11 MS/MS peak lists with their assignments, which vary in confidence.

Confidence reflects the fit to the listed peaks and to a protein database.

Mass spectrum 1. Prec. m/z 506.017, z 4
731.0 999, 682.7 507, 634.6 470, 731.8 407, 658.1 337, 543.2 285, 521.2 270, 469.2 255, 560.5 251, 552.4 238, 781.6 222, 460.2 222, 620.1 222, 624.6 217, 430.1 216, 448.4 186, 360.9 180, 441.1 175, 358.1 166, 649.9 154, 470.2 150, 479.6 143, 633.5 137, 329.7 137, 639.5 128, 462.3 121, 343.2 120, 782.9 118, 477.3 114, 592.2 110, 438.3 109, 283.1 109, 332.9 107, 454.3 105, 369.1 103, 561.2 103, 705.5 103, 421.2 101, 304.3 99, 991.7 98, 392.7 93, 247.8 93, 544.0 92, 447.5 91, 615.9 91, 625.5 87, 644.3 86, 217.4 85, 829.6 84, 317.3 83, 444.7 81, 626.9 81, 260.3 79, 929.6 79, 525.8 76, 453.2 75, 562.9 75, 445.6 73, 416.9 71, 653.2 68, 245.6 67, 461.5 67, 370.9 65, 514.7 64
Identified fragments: 260.3 y2, 332.9 y5++, 416.9 y10+++, 460.2 b4, 543.2 b5-H2O, 560.5 y9++, 561.2 b5, 658.1 b6, 682.7 y11++, 731.0 y12++, 781.6 y13++
Proposed sequence: C[+71.0371]ATITPDEARVEEFKLK (confidence 70%) / anything else (confidence 30%)

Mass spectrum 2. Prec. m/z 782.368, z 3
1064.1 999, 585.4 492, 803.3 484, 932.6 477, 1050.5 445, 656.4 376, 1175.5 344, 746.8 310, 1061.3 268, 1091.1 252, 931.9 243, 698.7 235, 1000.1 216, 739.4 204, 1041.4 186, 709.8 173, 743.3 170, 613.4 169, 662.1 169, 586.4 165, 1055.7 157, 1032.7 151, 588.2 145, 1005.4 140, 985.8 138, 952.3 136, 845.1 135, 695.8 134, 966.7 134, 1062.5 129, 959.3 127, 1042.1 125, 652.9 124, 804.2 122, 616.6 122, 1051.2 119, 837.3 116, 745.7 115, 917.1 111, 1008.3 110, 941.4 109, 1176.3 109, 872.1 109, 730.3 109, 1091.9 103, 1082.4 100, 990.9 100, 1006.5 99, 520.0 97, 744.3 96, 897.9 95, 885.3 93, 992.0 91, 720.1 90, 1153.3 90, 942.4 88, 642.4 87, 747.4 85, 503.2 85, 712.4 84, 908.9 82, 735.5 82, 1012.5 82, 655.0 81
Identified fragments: 585.4 y5, 586.4 y5 13C, 588.2 y10++, 656.4 y6, 743.3 y12++, 803.3 y7 or b7, 872.1 y15++ or b15-H2O++, 932.6 y8, 985.8 b17++, 1000.1 y18++, 1005.4 b9-H2O, 1006.5 b9-H2O 13C, 1050.5 b18++, 1061.3 y9, 1062.5 y9 13C, 1064.1 y19++, 1175.5 y10, 1176.3 y10 13C
Proposed sequence: W[+31.9898]KAANEAGYFNEEM[+15.9949]APIEVK (confidence 85%) / anything else (confidence 15%)

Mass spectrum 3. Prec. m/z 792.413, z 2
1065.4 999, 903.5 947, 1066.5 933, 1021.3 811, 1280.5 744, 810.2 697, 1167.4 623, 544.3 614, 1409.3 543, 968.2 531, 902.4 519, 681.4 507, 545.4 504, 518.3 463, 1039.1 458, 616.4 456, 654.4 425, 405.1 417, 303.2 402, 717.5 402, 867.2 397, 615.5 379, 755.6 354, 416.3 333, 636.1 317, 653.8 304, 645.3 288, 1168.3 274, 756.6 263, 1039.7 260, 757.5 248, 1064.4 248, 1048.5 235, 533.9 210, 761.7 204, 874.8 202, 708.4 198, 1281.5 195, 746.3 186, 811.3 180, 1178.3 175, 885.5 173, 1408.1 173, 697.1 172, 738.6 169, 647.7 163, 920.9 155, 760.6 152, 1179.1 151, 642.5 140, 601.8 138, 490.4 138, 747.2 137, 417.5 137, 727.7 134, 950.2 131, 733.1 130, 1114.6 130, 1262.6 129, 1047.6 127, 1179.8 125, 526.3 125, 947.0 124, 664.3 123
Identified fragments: 303.2 y2, 405.1 b3, 416.3 y3, 490.4 a4, 518.3 b4, 533.9 y9++, 616.4 y5, 654.4 y11++, 664.3 b5-NH3, 681.4 b5, 717.5 y6, 885.5 y8-H2O, 903.5 y8, 1039.7 b9, 1048.5 y9-H2O, 1066.5 y9, 1179.8 y10
Proposed sequence: IYQIYEGTAQ[+0.9840]IQR (confidence 55%) / IYQIYEGTAQIQ[+0.9840]R (confidence 40%)
Positional isomers that this scan does not fully resolve.

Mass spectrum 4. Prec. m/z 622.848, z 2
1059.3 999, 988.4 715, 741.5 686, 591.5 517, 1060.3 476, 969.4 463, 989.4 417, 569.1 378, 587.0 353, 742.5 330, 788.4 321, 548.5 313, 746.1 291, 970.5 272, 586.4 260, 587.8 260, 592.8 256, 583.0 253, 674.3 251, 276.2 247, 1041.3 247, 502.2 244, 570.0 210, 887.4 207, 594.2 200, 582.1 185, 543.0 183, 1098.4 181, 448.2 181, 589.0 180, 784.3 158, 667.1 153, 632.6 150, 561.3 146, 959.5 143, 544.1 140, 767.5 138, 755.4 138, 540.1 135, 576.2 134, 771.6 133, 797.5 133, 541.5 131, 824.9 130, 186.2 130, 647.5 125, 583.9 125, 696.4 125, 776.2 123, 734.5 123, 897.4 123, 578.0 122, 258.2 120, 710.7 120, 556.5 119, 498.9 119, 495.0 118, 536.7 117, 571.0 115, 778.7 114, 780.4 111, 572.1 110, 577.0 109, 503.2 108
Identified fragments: 186.2 b1, 276.2 y2, 448.2 y4, 495.0 y9++, 561.3 y5, 674.3 y6, 780.4 b7-NH3, 788.4 y7, 797.5 b7, 887.4 y8, 969.4 b9, 970.5 b9 13C, 988.4 y9, 989.4 y9 13C, 1059.3 y10, 1060.3 y10 13C, 1098.4 b10
Proposed sequence: [+57.0215]-KATVNLLGDEK (confidence 70%) / K[+57.0215]ATVNLLGDEK (confidence 20%)
Positional isomers that this scan does not fully resolve.

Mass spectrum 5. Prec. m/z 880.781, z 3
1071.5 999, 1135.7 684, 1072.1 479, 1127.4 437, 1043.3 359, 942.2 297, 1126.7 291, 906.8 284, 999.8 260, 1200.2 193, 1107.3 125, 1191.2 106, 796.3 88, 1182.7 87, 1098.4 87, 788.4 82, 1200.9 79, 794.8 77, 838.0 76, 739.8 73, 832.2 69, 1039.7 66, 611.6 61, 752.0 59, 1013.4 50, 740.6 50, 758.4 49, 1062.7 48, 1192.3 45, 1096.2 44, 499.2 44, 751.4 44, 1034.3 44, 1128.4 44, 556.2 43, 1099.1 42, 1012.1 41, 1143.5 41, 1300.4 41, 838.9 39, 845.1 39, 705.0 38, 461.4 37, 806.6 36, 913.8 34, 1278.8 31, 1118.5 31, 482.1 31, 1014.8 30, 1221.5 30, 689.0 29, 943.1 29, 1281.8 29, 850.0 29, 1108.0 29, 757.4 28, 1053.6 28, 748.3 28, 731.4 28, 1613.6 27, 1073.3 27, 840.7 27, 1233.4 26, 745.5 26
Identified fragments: 499.2 b5, 556.2 b6, 731.4 y6, 739.8 y13++, 758.4 b8, 788.4 y7, 796.3 y14++, 906.8 y16++, 942.2 y17++, 999.8 y18++, 1043.3 y19++, 1071.5 y20++, 1126.7 y21-H2O++, 1135.7 y21++, 1191.2 y22-H2O++, 1200.2 y22++, 1278.8 y11
Proposed sequence: AGLEQGSDAGYLAESQKFGE[+57.0215]LALTK (confidence 50%) / AGLEQGSDAGYLAE[+57.0215]SQKFGELALTK (confidence 10%) / anything else (confidence 40%)
Positional isomers that this scan does not fully resolve.

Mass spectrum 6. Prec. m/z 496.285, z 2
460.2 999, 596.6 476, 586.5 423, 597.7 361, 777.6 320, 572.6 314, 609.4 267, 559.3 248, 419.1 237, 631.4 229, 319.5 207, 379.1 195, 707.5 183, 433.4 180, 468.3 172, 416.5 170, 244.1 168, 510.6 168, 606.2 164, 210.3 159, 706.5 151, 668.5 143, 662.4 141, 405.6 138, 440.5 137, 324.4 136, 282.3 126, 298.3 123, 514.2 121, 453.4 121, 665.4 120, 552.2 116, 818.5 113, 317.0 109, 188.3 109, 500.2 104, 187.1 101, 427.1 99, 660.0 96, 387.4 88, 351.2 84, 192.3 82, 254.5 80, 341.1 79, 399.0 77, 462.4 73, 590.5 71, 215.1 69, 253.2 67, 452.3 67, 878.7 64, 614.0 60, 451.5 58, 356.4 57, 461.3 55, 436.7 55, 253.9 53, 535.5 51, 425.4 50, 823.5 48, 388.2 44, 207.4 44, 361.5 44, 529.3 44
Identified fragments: 187.1 a2, 215.1 b2, 433.4 b4, 460.2 y3, 461.3 y3 13C, 559.3 y4, 631.4 b6, 706.5 y5, 777.6 y6, 878.7 y7
Proposed sequence: ITAFVVE[+57.0215]R (confidence 75%) / anything else (confidence 25%)

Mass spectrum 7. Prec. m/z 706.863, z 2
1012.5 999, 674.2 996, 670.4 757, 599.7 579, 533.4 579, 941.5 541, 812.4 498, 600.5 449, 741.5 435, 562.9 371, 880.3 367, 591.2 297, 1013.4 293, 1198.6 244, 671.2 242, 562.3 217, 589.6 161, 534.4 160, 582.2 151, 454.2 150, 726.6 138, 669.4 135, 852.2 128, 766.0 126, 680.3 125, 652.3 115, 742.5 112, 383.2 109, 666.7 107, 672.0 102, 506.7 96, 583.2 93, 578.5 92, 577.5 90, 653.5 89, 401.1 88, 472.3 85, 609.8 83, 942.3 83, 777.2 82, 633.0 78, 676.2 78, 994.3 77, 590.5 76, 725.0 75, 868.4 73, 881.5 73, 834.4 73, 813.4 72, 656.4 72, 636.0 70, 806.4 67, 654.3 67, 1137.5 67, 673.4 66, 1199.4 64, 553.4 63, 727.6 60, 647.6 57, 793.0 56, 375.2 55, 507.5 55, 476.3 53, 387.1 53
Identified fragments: 375.2 y3, 383.2 b3-H2O, 454.2 b4-H2O, 472.3 b4, 476.3 y4, 506.7 y10++, 533.4 y5, 534.4 y5 13C, 599.7 y11++, 656.4 y12++, 670.4 y6, 671.2 y6 13C, 741.5 y7, 742.5 y7 13C, 812.4 y8, 813.4 y8 13C, 880.3 b8, 941.5 y9, 1012.5 y10, 1013.4 y10 13C, 1137.5 b11, 1198.6 y11, 1199.4 y11 13C
Proposed sequence: TIE[+57.0215]AEAAHGTVTR (confidence 90%)

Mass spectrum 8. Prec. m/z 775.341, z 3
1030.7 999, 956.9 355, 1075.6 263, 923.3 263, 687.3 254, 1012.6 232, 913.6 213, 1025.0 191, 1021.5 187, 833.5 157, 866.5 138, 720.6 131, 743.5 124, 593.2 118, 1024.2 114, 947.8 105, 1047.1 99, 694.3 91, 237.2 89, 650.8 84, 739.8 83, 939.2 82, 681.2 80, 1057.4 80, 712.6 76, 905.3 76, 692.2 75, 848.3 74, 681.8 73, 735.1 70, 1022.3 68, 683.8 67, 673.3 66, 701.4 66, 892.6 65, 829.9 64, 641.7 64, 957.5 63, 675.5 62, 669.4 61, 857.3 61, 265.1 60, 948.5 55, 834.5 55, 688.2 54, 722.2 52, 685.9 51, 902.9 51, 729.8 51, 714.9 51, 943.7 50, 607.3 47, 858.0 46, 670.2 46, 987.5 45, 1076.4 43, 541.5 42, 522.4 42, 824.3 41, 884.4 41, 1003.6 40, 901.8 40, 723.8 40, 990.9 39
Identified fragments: 237.2 a2, 265.1 b2, 593.2 y5, 650.8 b11++, 687.3 y19+++, 694.3 y6, 701.4 b12++, 720.6 b13-H2O++, 729.8 b13++, 739.8 y14++, 833.5 y16++, 848.3 y8-H2O, 866.5 y8 or b16++, 901.8 b17++, 913.6 y17++, 923.3 y9, 956.9 y18++, 1021.5 y19-H2O++, 1025.0 b19++, 1030.7 y19++, 1075.6 b20++
Proposed sequence: TYFSC[+57.0215]TSAH[+57.0215]TSTGDGTAM[+15.9949]VTR (confidence 55%) / anything else (confidence 45%)

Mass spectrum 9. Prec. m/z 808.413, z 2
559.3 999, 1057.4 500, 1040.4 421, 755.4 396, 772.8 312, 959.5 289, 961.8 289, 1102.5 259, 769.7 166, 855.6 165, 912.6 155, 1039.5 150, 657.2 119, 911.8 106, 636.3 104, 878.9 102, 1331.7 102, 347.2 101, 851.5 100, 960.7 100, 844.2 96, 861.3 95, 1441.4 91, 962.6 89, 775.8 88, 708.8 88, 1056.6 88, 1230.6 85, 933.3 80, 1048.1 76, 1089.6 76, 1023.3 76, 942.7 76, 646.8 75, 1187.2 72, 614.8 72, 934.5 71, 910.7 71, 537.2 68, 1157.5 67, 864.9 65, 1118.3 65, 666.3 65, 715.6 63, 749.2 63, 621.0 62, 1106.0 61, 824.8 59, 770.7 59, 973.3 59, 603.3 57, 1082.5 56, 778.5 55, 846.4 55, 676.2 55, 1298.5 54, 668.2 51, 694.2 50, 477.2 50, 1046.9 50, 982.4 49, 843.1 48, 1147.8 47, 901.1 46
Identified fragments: 347.2 y3, 559.3 y5, 657.2 b6, 666.3 y12++, 755.4 y7, 861.3 b8, 959.5 y9, 1039.5 b10-H2O, 1040.4 b10-NH3, 1057.4 b10, 1102.5 y10, 1230.6 y11, 1331.7 y12
Proposed sequence: NAVTQE[+14.0157]FGPVPDTAR (confidence 90%)

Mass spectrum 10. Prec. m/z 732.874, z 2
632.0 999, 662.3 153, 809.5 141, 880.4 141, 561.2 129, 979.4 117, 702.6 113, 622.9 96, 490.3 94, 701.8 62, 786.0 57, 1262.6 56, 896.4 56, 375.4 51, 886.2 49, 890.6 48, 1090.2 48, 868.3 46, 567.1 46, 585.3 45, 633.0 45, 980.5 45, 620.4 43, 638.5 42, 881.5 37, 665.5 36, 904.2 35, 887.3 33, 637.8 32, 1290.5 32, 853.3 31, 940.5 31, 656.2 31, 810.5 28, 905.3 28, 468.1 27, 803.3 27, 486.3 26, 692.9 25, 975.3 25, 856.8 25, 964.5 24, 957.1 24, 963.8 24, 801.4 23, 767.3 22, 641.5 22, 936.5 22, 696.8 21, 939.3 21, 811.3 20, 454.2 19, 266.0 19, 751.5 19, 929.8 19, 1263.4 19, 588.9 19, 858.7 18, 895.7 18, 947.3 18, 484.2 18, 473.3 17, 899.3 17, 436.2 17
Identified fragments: 468.1 b5-H2O, 486.3 b5, 490.3 y4 or y9++, 561.2 y5, 585.3 b6, 622.9 y12-H2O++, 632.0 y12++, 656.2 b7, 662.3 y6, 803.3 b8, 809.5 y7, 810.5 y7 13C, 880.4 y8, 881.5 y8 13C, 979.4 y9, 980.5 y9 13C, 1290.5 b13
Proposed sequence: TTPSVVAFTADGE[+14.0157]R (confidence 85%) / anything else (confidence 15%)

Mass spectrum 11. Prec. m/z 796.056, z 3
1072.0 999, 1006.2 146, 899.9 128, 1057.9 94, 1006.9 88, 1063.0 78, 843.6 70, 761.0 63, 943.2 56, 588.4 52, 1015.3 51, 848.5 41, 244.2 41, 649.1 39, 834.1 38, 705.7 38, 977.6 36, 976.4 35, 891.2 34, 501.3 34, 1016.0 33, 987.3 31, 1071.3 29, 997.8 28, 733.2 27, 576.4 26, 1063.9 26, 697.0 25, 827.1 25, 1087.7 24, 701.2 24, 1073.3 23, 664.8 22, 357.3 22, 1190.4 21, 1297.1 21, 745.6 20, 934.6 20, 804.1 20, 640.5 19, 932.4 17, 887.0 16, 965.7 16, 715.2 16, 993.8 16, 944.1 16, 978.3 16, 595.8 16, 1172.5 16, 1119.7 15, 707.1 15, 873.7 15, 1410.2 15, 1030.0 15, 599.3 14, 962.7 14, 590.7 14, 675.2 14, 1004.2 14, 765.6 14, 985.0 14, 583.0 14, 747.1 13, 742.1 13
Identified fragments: 244.2 y2, 357.3 y3, 501.3 y5, 588.4 y6, 697.0 b13-H2O++, 733.2 b7, 761.0 b14-H2O++, 843.6 b15++, 848.5 y8, 891.2 b16-H2O++, 899.9 b16++, 934.6 b17-H2O++, 976.4 y9, 1006.2 b19-H2O++, 1063.0 b20-H2O++, 1072.0 b20++
Proposed sequence: VAM[+15.9949]QDATAQMAM[+31.9898]LQFISSGLPK (confidence 25%) / VAM[+15.9949]QDATAQM[+31.9898]AMLQFISSGLPK (confidence 15%) / anything else (confidence 60%)
Positional isomers that this scan does not fully resolve.

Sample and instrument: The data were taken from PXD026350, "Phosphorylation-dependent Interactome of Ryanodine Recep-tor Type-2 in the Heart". The analysed material came from Mus musculus. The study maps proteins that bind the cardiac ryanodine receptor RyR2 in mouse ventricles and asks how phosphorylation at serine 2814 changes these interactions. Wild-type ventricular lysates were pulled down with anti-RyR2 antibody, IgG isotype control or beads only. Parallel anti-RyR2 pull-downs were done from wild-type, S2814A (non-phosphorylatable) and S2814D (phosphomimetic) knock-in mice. Sample conditions: material: heart ventricle lysate. Cleavage enzyme: trypsin. Which instrument and fragmentation? LTQ Orbitrap Discovery and CID. Fragments were measured at unit resolution, so match them within 0.5 m/z.